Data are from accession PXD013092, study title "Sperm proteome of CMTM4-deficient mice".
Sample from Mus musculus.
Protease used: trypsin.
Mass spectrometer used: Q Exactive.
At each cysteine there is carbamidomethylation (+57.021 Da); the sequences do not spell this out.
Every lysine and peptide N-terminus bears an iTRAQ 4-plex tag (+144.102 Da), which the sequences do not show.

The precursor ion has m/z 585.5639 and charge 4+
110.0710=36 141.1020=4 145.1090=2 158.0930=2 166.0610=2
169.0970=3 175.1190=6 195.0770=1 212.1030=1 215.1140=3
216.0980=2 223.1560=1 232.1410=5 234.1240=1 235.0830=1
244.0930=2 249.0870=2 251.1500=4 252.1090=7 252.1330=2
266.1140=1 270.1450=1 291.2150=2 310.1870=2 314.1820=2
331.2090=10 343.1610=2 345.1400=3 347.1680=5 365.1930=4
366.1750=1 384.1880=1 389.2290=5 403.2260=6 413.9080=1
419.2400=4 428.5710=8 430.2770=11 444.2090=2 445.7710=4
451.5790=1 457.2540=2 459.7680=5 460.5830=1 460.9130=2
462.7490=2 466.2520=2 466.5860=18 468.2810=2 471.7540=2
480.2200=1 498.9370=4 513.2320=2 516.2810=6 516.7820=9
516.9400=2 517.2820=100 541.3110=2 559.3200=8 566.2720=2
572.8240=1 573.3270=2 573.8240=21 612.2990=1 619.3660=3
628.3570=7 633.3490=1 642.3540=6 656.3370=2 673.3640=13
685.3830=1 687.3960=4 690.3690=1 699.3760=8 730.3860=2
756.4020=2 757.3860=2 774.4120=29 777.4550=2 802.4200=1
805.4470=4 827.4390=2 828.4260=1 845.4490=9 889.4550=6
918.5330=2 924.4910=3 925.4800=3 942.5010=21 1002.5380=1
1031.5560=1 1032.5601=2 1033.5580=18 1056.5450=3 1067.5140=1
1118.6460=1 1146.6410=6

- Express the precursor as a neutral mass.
  With 1.00728 as the proton mass, (m/z − 1.00728) × 4 = 2338.226 Da.

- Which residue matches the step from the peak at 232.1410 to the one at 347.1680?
  The residue matching the gap of 115.0270 is aspartate (D), residue mass 115.0269.

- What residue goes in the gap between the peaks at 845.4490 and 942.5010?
  The gap amounts to 97.0520; the matching residue is proline (P) at residue mass 97.0528.

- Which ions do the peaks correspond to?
  175.1190: y1 +R, 331.2090: y3 +VG, 430.2770: y4 +V, 559.3200: y5 +E, 673.3640: y6 +N, 774.4120: y7 +T, 845.4490: y8 +A, 942.5010: y9 +P, 471.7540: y9^2, 1056.5450: y10 +N, 232.1410: b1 +S, 347.1680: b2 +D, 619.3660: b3 +K, 310.1870: b3^2, 805.4470: b4 +W, 403.2260: b4^2, 918.5330: b5 +I, 459.7680: b5^2, 1033.5580: b6 +D, 517.2820: b6^2, 1146.6410: b7 +I, 573.8240: b7^2, 642.3540: b8^2 +H, 428.5710: b8^3, 699.3760: b9^2 +N, 466.5860: b9^3, 498.9370: b10^3 +P, 158.0930: y1-NH3, 215.1140: y2-NH3, 314.1820: y3-NH3, 541.3110: y5-H2O, 656.3370: y6-NH3, 756.4020: y7-H2O, 757.3860: y7-NH3, 827.4390: y8-H2O, 828.4260: y8-NH3, 924.4910: y9-H2O, 925.4800: y9-NH3, 462.7490: y9-H2O^2, 633.3490: b8-H2O^2, 690.3690: b9-H2O^2, 777.4550: a4, 1118.6460: a7, 141.1020: internal PA-CO, 169.0970: internal PA, 212.1030: internal NP, 216.0980: internal TN, 223.1560: internal IH-CO, 244.0930: internal NE, 251.1500: internal IH, 252.1090: internal HN, 252.1330: internal PAT-H2O, 270.1450: internal PAT, 343.1610: internal NEV, 345.1400: internal TNE, 365.1930: internal IHN, 366.1750: internal DIH, 384.1880: internal NPAT, 444.2090: internal TNEV, 480.2200: internal DIHN, 513.2320: internal PATNE, 612.2990: internal PATNEV, 687.3960: internal DKWI, 110.0710: immonium H, 145.1090: cleaved tag

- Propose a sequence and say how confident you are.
  SDKWIDIHNPATNEVVGR
Confidence: 99%

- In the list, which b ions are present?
  b1, b2, b3, b4, b5, b6, b7, b8, b9 and b10.

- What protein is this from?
  Methylmalonate-semialdehyde/malonate-semialdehyde dehydrogenase [acylating], mitochondrial (Aldh6a1, Q9EQ20), residues 53 to 70.

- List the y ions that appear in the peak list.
  y1, y3, y4, y5, y6, y7, y8, y9 and y10.

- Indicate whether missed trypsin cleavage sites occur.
  Yes: after K3 (1 in all).